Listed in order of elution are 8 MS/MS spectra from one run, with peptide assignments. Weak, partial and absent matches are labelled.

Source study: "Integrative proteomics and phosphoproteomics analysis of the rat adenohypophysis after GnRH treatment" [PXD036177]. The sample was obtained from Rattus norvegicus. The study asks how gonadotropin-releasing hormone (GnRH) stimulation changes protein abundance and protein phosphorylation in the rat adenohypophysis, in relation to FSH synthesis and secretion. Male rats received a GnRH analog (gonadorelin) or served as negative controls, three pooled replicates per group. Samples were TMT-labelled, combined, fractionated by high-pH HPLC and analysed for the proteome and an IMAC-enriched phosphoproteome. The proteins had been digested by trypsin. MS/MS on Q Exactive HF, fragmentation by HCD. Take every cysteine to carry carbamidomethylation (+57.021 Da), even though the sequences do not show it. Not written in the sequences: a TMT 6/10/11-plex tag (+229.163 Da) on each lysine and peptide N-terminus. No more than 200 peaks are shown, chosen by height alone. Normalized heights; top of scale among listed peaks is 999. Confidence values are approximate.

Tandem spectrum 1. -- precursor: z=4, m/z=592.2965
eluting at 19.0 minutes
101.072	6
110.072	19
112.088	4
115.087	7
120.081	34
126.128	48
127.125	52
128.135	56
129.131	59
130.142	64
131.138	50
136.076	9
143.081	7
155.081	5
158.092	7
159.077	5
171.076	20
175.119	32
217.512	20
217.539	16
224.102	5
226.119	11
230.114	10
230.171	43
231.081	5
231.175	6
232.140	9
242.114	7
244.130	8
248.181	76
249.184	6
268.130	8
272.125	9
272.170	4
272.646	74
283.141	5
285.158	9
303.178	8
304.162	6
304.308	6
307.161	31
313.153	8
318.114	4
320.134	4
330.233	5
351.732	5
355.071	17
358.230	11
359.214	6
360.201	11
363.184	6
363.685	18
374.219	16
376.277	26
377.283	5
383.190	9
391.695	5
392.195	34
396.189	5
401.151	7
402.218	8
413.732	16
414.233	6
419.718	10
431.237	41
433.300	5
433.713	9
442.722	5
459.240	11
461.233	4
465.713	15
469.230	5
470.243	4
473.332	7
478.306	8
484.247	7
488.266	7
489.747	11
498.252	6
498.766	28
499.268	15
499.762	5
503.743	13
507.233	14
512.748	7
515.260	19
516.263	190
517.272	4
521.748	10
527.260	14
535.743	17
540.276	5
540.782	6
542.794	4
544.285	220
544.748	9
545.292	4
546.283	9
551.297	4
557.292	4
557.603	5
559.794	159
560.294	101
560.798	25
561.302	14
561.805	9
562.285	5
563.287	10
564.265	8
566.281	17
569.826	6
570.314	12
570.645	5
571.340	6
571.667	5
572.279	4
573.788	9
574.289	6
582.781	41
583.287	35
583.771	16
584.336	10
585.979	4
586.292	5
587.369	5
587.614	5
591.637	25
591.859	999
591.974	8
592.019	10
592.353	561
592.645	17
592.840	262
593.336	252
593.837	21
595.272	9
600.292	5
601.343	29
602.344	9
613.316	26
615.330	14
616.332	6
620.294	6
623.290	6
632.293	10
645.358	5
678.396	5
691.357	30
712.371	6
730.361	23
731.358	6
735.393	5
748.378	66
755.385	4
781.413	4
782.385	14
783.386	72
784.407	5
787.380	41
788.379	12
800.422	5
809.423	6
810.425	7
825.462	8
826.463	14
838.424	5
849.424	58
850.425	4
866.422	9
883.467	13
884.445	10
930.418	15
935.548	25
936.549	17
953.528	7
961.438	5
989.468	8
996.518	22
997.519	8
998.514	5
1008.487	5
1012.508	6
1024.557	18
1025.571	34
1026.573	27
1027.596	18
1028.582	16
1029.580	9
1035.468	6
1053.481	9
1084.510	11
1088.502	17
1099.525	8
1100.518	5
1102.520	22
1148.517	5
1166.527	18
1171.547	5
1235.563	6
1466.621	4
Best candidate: GSP[+15.9949]GADGPAGSP[+15.9949]GTP[+15.9949]GPQGIAGQR 70%; or something else 30%
Peak assignments: 130.14 reporter, 129.13 reporter, 128.14 reporter, 127.13 reporter, 131.14 reporter, 126.13 reporter, 230.17 cleaved tag, 787.38 b7, 431.24 y4, 175.12 y1, 601.34 y6, 498.77 y10(2+), 730.36 b6, 996.52 y10, 413.73 y8(2+), 499.27 y10(2+)+i, 615.33 b5, 826.46 y8, 883.47 y9, 788.38 b7+i, 360.20 y3, 226.12 internal GPA, 602.34 y6+i, 866.42 b8-H2O, 272.13 internal P[+15.9949]GT, 303.18 y2, 1099.53 b11, 313.15 internal PAGS, 268.13 internal P[+15.9949]GP, 997.52 y10+i, 158.09 y1-NH3, 242.11 internal P[+15.9949]GA, 540.78 y11-NH3(2+), 616.33 b5+i, 231.18 cleaved tag+i, 712.37 y7-NH3, 809.42 y8-NH3, 101.07 immonium Q, 731.36 b6+i, 414.23 y8(2+)+i, 396.19 internal P[+15.9949]GPQ, 283.14 internal GPQ, 998.51 y10+2i, 112.09 immonium R-NH3

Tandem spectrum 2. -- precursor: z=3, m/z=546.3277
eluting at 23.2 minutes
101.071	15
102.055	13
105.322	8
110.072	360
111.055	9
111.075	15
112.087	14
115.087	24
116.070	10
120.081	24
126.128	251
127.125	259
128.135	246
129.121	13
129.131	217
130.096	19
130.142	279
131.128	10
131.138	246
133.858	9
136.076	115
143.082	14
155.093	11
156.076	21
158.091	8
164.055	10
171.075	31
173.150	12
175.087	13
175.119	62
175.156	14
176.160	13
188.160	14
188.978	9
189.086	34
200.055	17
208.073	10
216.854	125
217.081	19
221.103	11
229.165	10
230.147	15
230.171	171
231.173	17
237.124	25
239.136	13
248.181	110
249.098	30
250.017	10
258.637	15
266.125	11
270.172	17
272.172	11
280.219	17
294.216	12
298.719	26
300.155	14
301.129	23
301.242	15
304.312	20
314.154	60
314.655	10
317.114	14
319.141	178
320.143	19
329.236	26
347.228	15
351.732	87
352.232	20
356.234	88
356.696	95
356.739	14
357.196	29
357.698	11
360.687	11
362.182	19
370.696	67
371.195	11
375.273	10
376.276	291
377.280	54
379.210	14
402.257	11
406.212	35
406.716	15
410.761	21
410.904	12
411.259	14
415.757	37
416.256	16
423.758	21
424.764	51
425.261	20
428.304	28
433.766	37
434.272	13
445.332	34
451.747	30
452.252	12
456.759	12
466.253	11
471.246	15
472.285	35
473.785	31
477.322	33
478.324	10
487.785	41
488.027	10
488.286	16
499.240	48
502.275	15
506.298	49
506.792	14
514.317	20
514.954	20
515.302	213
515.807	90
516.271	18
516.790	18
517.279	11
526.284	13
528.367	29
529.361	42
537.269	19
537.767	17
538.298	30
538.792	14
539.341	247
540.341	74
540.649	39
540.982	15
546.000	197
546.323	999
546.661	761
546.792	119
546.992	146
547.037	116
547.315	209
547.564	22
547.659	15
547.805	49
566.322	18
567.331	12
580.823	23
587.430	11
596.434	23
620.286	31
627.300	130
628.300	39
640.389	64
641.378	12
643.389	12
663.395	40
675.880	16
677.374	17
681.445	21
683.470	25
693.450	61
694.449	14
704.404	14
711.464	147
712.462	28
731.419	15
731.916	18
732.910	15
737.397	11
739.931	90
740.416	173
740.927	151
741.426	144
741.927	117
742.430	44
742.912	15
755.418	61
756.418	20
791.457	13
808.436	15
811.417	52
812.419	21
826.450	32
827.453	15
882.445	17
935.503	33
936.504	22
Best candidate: KN[+0.9840]GSQWTK 35%; or something else 65%
Peak assignments: 546.32 precursor(3+), 546.66 precursor(3+)+i, 376.28 y1, 130.14 reporter, 127.13 reporter, 126.13 reporter, 128.14 reporter, 131.14 reporter, 129.13 reporter, 230.17 cleaved tag, 546.99 precursor(3+)+2i, 351.73 b2(2+), 377.28 y1+i, 487.79 b5(2+), 663.40 y3, 540.65 precursor-NH3(3+), 935.50 y6, 477.32 y2, 580.82 b6(2+), 936.50 y6+i, 423.76 b4(2+), 352.23 b2(2+)+i, 231.17 cleaved tag+i, 488.29 b5(2+)+i, 101.07 immonium Q, 540.98 precursor-NH3(3+)+i, 791.46 y4, 294.22 b1(2+), 587.43 b1, 478.32 y2+i

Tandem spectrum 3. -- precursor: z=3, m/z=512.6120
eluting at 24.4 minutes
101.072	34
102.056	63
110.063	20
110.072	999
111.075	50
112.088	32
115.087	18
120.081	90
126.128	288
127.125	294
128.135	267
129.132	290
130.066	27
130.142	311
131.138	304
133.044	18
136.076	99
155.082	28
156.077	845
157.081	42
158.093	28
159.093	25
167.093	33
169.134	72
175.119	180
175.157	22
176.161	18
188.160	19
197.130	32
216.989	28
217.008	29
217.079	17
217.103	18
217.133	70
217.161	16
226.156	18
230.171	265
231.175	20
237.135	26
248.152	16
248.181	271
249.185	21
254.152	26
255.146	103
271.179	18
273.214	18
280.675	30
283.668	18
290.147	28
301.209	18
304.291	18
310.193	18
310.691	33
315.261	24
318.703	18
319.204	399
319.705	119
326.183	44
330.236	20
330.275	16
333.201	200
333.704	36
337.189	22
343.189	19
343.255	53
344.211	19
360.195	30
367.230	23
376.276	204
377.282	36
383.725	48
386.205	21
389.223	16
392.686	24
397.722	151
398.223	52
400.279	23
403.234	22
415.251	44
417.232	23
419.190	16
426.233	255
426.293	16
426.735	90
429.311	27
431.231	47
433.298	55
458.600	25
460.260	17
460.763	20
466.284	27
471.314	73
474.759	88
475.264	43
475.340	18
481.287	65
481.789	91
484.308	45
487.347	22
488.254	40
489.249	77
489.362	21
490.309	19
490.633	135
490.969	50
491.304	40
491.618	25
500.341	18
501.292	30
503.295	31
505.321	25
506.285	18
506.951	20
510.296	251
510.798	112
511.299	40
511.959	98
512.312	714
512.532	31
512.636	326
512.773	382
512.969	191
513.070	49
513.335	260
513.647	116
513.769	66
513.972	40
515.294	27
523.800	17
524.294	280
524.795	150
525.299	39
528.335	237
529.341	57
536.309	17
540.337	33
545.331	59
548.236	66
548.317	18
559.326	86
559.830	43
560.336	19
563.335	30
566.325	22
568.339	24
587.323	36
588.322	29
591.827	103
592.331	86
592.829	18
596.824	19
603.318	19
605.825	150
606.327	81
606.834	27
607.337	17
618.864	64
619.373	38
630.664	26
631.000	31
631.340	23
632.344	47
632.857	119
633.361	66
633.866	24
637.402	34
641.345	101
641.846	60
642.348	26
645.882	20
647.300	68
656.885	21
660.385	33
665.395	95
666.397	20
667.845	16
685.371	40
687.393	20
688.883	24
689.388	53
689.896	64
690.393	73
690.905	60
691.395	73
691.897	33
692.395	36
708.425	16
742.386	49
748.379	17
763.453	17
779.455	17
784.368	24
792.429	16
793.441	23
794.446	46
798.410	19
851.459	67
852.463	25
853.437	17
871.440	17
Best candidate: LQGHEGPVYAVH 99%
Peak assignments: 110.07 immonium H, 156.08 y1, 130.14 reporter, 131.14 reporter, 127.13 reporter, 129.13 reporter, 126.13 reporter, 524.29 b8(2+), 128.14 reporter, 230.17 cleaved tag, 426.23 b6(2+), 528.34 b3, 333.20 b4(2+), 397.72 b5(2+), 605.83 b9(2+), 524.80 b8(2+)+i, 255.15 y2, 641.35 b10(2+), 136.08 immonium Y, 665.40 b4, 426.74 b6(2+)+i, 474.76 b7(2+), 606.33 b9(2+)+i, 489.25 y4, 471.31 b2, 169.13 internal PV-CO, 851.46 b6, 102.06 immonium E, 641.85 b10(2+)+i, 529.34 b3+i, 343.26 b1, 398.22 b5(2+)+i, 111.08 immonium H+i, 742.39 y7, 632.34 b10-H2O(2+), 431.23 internal PVYA, 326.18 y3, 475.26 b7(2+)+i, 157.08 y1+i, 685.37 y6, 525.30 b8(2+)+2i, 333.70 b4(2+)+i, 101.07 immonium Q, 637.40 a4, 197.13 internal PV, 360.20 internal PVY, 155.08 internal GP, 515.29 b8-H2O(2+), 642.35 b10(2+)+2i, 254.15 internal GPV, 237.14 y2-H2O, 852.46 b6+i, 315.26 a1, 417.23 b6-H2O(2+), 231.18 cleaved tag+i, 666.40 b4+i, 596.82 b9-H2O(2+), 343.19 y6(2+), 500.34 a3, 871.44 y8

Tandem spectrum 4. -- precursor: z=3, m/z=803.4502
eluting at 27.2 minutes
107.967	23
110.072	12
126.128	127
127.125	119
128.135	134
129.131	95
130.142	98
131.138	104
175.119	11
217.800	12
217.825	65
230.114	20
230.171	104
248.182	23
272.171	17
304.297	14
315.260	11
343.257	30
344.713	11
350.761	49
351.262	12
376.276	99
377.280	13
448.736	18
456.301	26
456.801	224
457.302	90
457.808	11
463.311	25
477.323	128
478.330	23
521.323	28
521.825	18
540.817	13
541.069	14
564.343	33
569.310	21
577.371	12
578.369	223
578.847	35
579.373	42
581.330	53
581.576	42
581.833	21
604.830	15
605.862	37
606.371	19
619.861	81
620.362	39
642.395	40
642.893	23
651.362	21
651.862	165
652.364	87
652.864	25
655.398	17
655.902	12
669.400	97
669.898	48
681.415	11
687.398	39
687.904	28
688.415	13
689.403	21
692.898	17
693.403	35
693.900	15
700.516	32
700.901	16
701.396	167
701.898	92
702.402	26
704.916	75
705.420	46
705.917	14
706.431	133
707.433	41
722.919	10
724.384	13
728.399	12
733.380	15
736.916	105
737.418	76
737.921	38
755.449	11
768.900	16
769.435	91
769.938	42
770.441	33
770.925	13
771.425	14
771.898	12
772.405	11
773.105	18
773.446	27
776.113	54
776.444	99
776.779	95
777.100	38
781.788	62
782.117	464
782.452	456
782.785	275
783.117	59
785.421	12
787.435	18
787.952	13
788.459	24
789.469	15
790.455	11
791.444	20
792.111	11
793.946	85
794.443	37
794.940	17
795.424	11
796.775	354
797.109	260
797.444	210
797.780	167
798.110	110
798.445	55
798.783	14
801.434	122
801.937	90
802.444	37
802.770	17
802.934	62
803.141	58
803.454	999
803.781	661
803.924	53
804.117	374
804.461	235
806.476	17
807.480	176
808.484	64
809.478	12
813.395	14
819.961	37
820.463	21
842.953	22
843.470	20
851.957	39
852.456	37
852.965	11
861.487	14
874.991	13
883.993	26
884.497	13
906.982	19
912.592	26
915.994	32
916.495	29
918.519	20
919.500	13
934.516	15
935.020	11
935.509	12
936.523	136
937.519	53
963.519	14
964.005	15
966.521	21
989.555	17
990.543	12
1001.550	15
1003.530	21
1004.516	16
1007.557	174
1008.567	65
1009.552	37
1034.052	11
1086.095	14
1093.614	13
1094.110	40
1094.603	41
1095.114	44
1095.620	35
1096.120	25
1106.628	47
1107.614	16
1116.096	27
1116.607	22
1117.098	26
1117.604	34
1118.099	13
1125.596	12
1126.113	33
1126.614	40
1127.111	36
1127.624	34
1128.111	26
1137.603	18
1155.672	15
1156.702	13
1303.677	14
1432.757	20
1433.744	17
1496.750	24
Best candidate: LKPDENM[+15.9949]VAETQTTK 99%
Peak assignments: 803.45 precursor(3+), 782.12 precursor-CH4SO(3+), 782.45 precursor-CH4SO(3+)+i, 782.79 precursor-CH4SO(3+)+2i, 456.80 b4(2+), 578.37 y3, 807.48 y5, 1007.56 y7, 701.40 b8(2+), 651.86 b7(2+), 936.52 y6, 128.14 reporter, 706.43 y4, 477.32 y2, 126.13 reporter, 801.43 b10(2+), 127.13 reporter, 736.92 b9(2+), 131.14 reporter, 230.17 cleaved tag, 376.28 y1, 130.14 reporter, 129.13 reporter, 701.90 b8(2+)+i, 457.30 b4(2+)+i, 801.94 b10(2+)+i, 652.36 b7(2+)+i, 737.42 b9(2+)+i, 1008.57 y7+i, 808.48 y5+i, 783.12 precursor-CH4SO(3+)+3i, 937.52 y6+i, 350.76 b2(2+), 1106.63 y8, 579.37 y3+i, 707.43 y4+i, 851.96 b11(2+), 737.92 b9(2+)+2i, 802.44 b10(2+)+2i, 852.46 b11(2+)+i, 700.52 b2, 915.99 b12(2+), 343.26 b1, 916.50 b12(2+)+i, 521.32 b5(2+), 702.40 b8(2+)+2i, 912.59 b4, 652.86 b7(2+)+2i, 1496.75 y11, 478.33 y2+i, 842.95 b11-H2O(2+), 966.52 b13(2+), 689.40 y4-NH3, 1432.76 y11-CH4SO, 918.52 y6-H2O, 230.11 internal TQ, 906.98 b12-H2O(2+), 521.83 b5(2+)+i, 989.56 y7-H2O, 1155.67 b6, 919.50 y6-NH3, 688.42 y4-H2O, 377.28 y1+i, 990.54 y7-NH3, 728.40 b9-NH3(2+), 351.26 b2(2+)+i, 790.46 y5-NH3, 315.26 a1, 457.81 b4(2+)+2i, 852.97 b11(2+)+2i, 344.71 y4-H2O(2+)

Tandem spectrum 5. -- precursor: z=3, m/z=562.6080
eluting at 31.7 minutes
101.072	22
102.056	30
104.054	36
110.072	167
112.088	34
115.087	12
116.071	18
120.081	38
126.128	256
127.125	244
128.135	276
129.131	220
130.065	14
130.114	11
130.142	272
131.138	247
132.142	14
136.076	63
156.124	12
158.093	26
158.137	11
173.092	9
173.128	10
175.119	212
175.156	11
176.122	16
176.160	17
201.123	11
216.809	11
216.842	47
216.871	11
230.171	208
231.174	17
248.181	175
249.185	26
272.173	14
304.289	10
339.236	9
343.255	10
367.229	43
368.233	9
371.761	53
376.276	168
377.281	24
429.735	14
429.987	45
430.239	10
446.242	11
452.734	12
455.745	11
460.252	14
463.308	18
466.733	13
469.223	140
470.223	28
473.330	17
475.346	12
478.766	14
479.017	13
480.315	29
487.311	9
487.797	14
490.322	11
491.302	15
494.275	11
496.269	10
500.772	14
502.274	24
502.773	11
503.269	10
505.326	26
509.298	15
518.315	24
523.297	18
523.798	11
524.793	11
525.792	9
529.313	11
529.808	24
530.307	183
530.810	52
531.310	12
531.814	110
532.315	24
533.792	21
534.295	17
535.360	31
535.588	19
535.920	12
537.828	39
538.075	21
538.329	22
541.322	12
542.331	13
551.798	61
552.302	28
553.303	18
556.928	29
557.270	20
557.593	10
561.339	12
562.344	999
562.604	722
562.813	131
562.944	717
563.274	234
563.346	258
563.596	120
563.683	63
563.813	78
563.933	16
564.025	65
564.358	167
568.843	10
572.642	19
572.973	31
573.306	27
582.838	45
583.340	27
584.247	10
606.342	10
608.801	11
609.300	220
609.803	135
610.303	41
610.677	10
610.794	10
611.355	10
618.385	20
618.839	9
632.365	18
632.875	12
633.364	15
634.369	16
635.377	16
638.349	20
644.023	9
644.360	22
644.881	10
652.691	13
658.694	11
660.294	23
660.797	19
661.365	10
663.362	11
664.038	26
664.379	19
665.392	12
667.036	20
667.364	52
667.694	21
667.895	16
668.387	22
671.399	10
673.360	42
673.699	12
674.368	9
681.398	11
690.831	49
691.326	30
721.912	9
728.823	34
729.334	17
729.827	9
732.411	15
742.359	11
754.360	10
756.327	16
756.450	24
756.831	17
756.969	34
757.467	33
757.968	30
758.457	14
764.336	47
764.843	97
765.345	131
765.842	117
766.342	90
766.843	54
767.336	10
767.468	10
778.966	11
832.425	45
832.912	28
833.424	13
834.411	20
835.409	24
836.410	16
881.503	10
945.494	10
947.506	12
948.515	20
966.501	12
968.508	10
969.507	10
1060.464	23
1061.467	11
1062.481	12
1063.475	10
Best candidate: HIMGQNVADYMR and a sodium ion in place of a proton (+21.982 Da), position not fixed by the fragments 90%
Peak assignments: 562.60 precursor(3+), 562.94 precursor(3+)+i, 128.14 reporter, 130.14 reporter, 126.13 reporter, 131.14 reporter, 127.13 reporter, 563.27 precursor(3+)+2i, 609.30 b9(2+), 129.13 reporter, 175.12 y1, 230.17 cleaved tag, 110.07 immonium H, 469.22 y3, 609.80 b9(2+)+i, 136.08 immonium Y, 690.83 b10(2+), 367.23 b1, 610.30 b9(2+)+2i, 104.05 immonium M, 112.09 immonium R-NH3, 691.33 b10(2+)+i, 480.32 b2, 556.93 precursor-NH3(3+), 470.22 y3+i, 158.09 y1-NH3, 660.29 y11(2+), 101.07 immonium Q, 660.80 y11(2+)+i, 231.17 cleaved tag+i, 176.12 y1+i, 132.14 reporter+i, 455.75 b6(2+), 611.36 b3, 496.27 b7-H2O(2+), 368.23 b1+i, 339.24 a1

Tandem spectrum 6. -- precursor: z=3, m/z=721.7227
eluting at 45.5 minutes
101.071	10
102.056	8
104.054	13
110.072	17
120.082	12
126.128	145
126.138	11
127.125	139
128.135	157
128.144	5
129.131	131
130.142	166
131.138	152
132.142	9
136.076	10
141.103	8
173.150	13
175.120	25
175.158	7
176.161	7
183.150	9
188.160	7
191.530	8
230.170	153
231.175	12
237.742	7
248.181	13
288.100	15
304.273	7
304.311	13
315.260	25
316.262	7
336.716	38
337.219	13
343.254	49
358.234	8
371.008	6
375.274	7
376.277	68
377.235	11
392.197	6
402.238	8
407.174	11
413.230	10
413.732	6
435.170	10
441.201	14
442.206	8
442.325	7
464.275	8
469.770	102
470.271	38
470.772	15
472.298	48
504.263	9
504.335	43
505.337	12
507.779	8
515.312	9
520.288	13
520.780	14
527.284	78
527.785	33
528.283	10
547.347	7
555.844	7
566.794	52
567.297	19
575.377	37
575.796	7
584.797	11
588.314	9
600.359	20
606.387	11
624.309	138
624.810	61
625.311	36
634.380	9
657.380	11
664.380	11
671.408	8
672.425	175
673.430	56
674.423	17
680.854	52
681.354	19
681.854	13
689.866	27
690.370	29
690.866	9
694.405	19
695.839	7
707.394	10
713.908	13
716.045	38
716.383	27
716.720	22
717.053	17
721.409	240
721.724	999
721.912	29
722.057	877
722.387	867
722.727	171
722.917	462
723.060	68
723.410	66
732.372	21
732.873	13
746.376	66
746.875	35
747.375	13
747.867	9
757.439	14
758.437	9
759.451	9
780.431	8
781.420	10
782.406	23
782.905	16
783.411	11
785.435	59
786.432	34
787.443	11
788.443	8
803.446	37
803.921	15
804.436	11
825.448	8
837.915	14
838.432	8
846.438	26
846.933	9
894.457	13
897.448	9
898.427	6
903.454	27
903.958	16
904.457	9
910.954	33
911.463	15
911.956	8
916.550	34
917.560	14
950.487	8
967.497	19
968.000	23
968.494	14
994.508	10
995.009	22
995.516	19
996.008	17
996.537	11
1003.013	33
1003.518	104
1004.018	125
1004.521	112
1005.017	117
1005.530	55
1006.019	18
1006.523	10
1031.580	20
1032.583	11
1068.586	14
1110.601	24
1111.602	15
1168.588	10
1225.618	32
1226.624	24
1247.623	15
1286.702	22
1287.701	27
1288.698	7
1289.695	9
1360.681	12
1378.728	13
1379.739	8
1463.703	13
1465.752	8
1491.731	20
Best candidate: LEQGQPIDDLMPAQK, carrying a sodium ion in place of a proton (+21.982 Da) at an undetermined site 90%
Peak assignments: 721.72 precursor(3+), 722.06 precursor(3+)+i, 722.39 precursor(3+)+2i, 672.43 y4, 722.73 precursor(3+)+3i, 130.14 reporter, 128.14 reporter, 230.17 cleaved tag, 131.14 reporter, 126.13 reporter, 127.13 reporter, 129.13 reporter, 527.28 y7(2+), 376.28 y1, 785.44 b5, 673.43 y4+i, 680.85 y10-H2O(2+), 343.25 b1, 472.30 b2, 504.34 y2, 716.05 precursor-NH3(3+), 336.72 y4(2+), 575.38 y3, 916.55 y6, 786.43 b5+i, 527.79 y7(2+)+i, 910.95 y14(2+), 690.37 y10(2+)+i, 689.87 y10(2+), 716.38 precursor-NH3(3+)+i, 846.44 y13(2+), 315.26 a1, 1110.60 b8, 782.41 y12(2+), 716.72 precursor-NH3(3+)+2i, 1491.73 b11, 600.36 b3, 681.35 y10-H2O(2+)+i, 717.05 precursor-NH3(3+)+3i, 782.91 y12(2+)+i, 911.46 y14(2+)+i, 1247.62 b9, 1111.60 b8+i, 837.92 y13-NH3(2+), 757.44 a5, 917.56 y6+i, 337.22 y4(2+)+i, 681.85 y10-H2O(2+)+2i, 1378.73 y10, 104.05 immonium M, 231.18 cleaved tag+i, 505.34 y2+i, 1360.68 b10, 584.80 y8(2+), 787.44 b5+2i, 657.38 b4, 783.41 y12(2+)+2i, 1168.59 y8, 528.28 y7(2+)+2i, 101.07 immonium Q, 846.93 y13(2+)+i, 132.14 reporter+i, 758.44 a5+i, 690.87 y10(2+)+2i, 102.06 immonium E, 788.44 b5+3i, 1379.74 y10+i, 402.24 y5(2+), 575.80 y8-H2O(2+), 316.26 a1+i

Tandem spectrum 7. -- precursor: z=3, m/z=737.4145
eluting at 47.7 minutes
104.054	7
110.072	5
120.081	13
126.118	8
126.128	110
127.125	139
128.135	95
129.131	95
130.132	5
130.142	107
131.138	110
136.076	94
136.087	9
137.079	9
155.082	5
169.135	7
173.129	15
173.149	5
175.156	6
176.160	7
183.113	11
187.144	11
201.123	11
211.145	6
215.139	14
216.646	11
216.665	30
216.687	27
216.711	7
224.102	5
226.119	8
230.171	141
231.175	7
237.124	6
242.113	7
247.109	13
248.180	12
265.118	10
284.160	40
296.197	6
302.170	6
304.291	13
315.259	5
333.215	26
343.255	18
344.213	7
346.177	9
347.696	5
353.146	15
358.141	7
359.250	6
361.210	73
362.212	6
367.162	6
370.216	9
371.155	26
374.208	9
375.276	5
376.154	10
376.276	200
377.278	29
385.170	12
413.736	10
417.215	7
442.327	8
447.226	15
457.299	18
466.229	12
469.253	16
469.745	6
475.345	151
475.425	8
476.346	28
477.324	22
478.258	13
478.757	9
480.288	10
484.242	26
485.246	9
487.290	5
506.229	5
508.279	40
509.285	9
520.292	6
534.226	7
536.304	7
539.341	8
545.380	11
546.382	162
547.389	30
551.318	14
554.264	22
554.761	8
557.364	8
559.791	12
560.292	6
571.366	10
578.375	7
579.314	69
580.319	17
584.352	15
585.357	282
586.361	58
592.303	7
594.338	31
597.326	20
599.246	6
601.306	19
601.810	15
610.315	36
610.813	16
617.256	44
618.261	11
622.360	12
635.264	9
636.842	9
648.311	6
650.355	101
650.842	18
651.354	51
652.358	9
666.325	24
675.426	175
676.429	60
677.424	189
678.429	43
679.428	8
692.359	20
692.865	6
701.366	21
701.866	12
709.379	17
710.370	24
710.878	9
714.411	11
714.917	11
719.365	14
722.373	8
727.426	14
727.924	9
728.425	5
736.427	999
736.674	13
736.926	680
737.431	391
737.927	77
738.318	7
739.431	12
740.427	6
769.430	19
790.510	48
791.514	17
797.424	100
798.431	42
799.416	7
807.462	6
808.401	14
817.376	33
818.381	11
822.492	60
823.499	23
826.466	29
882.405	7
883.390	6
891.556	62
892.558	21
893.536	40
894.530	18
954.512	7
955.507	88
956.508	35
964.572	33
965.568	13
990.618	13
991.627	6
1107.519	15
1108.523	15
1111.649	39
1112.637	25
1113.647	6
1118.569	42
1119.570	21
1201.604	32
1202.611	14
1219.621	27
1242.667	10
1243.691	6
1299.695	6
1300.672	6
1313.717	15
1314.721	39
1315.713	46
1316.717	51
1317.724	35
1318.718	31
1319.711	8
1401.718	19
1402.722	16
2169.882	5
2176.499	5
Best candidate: NLQPGSEYTVTLMAVK with an M+1 precursor 98%
Peak assignments: 585.36 b3, 376.28 y1, 677.42 y4, 546.38 y3, 475.35 y2, 230.17 cleaved tag, 127.13 reporter, 131.14 reporter, 126.13 reporter, 130.14 reporter, 128.14 reporter, 129.13 reporter, 136.08 immonium Y, 955.51 b7, 891.56 y6, 586.36 b3+i, 790.51 y5, 678.43 y4+i, 1118.57 b8, 284.16 internal TVT-H2O, 956.51 b7+i, 1201.60 b9-H2O, 547.39 y3+i, 377.28 y1+i, 826.47 b6, 476.35 y2+i, 1219.62 b9, 371.16 internal PGSE, 1119.57 b8+i, 892.56 y6+i, 1401.72 b11-H2O, 457.30 b2, 791.51 y5+i, 1402.72 b11-H2O+i, 173.13 internal TV-CO, 1202.61 b9-H2O+i, 215.14 internal TL, 990.62 y7, 247.11 internal YT-H2O, 739.43 b5, 201.12 internal TV, 187.14 internal TL-CO, 183.11 internal TV-H2O, 265.12 internal YT, 635.26 internal PGSEYT, 137.08 immonium Y+i, 226.12 internal QP, 126.12 reporter, 679.43 y4+2i, 557.36 a3, 417.22 internal TLMA, 344.21 b1, 104.05 immonium M, 231.18 cleaved tag+i, 242.11 internal PGS, 302.17 internal TVT, 740.43 b5+i, 1300.67 b10-H2O, 237.12 internal YT-CO, 359.25 y1-NH3, 991.63 y7+i, 155.08 internal PG, 224.10 internal PGS-H2O, 130.13 reporter

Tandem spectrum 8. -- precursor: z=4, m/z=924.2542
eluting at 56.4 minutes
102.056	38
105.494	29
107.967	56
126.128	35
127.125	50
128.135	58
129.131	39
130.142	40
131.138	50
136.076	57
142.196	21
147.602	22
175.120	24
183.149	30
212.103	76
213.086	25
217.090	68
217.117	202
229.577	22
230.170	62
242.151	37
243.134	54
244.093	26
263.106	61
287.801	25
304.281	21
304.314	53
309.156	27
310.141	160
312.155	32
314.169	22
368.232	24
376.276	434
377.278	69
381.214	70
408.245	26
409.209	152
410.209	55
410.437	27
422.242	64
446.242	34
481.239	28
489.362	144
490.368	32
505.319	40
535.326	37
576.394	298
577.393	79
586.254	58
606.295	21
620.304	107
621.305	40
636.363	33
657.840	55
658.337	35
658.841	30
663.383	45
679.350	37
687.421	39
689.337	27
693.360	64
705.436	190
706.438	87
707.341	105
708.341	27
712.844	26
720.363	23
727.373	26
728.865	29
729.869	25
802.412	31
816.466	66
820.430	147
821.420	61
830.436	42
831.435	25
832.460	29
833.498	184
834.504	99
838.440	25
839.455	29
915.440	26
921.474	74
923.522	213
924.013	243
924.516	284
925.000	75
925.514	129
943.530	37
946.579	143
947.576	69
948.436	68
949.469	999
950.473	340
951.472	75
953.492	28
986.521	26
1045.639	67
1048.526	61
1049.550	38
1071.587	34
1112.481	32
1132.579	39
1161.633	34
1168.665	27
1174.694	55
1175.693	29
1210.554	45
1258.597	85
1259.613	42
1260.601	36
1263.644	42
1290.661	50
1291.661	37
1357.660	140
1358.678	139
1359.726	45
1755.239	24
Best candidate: SESSSLEPPDVPNPILQNEAALEVLQESIK with an M+2 precursor 95%
Peak assignments: 949.47 b7, 376.28 y1, 950.47 b7+i, 576.39 y3, 705.44 y4, 833.50 y5, 310.14 internal PPD, 409.21 internal PPDV, 820.43 b6, 489.36 y2, 946.58 y6, 1357.66 b11, 620.30 b4, 707.34 b5, 834.50 y5+i, 706.44 y4+i, 1258.60 b10, 577.39 y3+i, 212.10 internal PN, 951.47 b7+2i, 921.47 a7, 947.58 y6+i, 377.28 y1+i, 1045.64 y7, 816.47 y5-NH3, 422.24 internal PNPI, 230.17 cleaved tag, 128.14 reporter, 410.21 internal PPDV+i, 1174.69 y8, 243.13 internal LE, 127.13 reporter, 131.14 reporter, 663.38 internal PNPILQ, 621.31 b4+i, 130.14 reporter, 129.13 reporter, 687.42 y4-H2O, 102.06 immonium E, 679.35 a5, 535.33 internal PNPIL, 242.15 internal LQ, 126.13 reporter, 446.24 b2, 490.37 y2+i, 312.16 internal PDV, 802.41 b6-H2O, 1175.69 y8+i, 689.34 b5-H2O, 708.34 b5+i, 309.16 internal PNP, 244.09 internal NE, 408.25 y5-H2O(2+), 213.09 internal PD, 314.17 internal ALE